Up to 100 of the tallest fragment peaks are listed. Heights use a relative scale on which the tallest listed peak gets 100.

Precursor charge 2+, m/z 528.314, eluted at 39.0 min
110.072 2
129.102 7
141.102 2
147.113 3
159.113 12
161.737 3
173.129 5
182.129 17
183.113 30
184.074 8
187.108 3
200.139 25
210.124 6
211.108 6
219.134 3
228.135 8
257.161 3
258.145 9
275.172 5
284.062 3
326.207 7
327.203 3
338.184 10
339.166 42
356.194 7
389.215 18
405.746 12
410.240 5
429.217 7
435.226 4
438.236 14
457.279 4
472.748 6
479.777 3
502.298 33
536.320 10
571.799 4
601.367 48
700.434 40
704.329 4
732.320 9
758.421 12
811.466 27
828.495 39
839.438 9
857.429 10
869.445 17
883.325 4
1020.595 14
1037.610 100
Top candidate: QVQVVLNQK 0.99
Modifications: none | Formula: C46H82N14O14 | Bonds covered: 7 of 8 | Measured neutral mass: 1054.613 Da | Order taken from the database: Q1-V2
Identified fragments: [(129.102, "y1-H2O"), (147.113, "y1"), (200.139, "a2"), (210.124, "b2-H2O"), (211.108, "b2-NH3"), (228.135, "b2"), (257.161, "y2-H2O"), (258.145, "y2-NH3"), (275.172, "y2"), (327.203, "internal VQV"), (338.184, "b3-H2O"), (339.166, "b3-NH3"), (356.194, "b3"), (389.215, "y3"), (438.236, "b4-NH3"), (502.298, "y4"), (536.320, "b5-H2O"), (601.367, "y5"), (700.434, "y6"), (811.466, "y7-NH3"), (828.495, "y7")]

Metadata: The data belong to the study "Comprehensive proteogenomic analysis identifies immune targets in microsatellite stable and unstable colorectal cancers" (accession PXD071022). The analysed material came from Homo sapiens. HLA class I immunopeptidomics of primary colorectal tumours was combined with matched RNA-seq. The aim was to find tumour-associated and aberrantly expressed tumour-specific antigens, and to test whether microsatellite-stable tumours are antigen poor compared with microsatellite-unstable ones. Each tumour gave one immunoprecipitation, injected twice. Conditions of this sample: material: primary tumor tissue (colon); clinical group: gastrointestinal stromal tumor; extract: HLA class I peptides (W6/32 immunoprecipitation). Digestion protocol: none (no protease). Source instrument: Orbitrap Ascend.